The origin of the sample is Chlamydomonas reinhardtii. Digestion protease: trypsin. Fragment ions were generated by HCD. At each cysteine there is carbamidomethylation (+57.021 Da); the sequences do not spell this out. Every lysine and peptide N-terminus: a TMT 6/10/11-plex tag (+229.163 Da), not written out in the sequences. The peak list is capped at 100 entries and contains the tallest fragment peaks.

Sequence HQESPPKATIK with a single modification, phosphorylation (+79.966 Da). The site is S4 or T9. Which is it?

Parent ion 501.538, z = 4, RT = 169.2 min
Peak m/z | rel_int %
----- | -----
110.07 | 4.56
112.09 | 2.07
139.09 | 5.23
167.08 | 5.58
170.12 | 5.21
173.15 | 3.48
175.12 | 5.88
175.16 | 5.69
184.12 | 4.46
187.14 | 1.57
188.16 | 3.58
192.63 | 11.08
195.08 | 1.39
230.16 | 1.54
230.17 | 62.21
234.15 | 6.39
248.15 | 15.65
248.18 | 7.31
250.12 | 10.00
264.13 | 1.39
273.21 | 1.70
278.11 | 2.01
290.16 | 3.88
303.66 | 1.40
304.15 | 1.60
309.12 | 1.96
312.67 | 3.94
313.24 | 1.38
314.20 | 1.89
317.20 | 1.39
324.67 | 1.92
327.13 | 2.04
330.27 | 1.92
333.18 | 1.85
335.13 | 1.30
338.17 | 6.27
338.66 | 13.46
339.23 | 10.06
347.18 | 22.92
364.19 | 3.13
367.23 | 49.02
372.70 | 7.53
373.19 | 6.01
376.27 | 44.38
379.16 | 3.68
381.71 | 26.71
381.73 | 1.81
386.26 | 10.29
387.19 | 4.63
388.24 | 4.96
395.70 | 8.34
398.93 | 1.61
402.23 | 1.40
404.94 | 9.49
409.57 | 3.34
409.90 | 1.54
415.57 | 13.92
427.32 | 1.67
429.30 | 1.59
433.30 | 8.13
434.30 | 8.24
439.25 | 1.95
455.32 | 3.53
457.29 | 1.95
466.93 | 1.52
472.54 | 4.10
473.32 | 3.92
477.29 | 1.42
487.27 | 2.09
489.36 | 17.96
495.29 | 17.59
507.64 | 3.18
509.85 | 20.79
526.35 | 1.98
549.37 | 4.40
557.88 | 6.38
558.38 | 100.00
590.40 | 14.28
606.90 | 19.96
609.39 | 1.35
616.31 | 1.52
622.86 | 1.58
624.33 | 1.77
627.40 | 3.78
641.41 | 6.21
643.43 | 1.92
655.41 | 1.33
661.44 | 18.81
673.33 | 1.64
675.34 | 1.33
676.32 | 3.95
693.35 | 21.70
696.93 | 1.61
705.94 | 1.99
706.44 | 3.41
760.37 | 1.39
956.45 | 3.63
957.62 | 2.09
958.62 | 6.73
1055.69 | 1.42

The signal assigned to y5^2 at 509.85, y6^2 at 558.38 and y7^2 at 606.90 is compatible with S4 and not with T9. The position is S4, as in HQES(ph)PPKATIK.

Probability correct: 99%
What each peak is:
y1 376.27
y2 489.36
y3 590.40
y4 661.44
y5^2 509.85
y6^2 558.38
y7^2 606.90
y7^3 404.94
b1 367.23
b1^2 184.12
b2 495.29
b2^2 248.15
b3 624.33
b3^2 312.67
y4-18 643.43
y6-18^2 549.37
y8-98^2 641.41
y9-98^2 705.94
b3-18^2 303.66
b3-17^2 304.15
b4-98 693.35
b4-98^2 347.18
b5-98^2 395.70
b7-98^2 622.86
a1 339.23
internal-PK-28 427.32
internal-KA 429.30
internal-PK 455.32
internal-PKA 526.35
internal-PKAT 627.40
Imm-H 110.07
intact tag 230.17
y9-98^2 M+1 706.44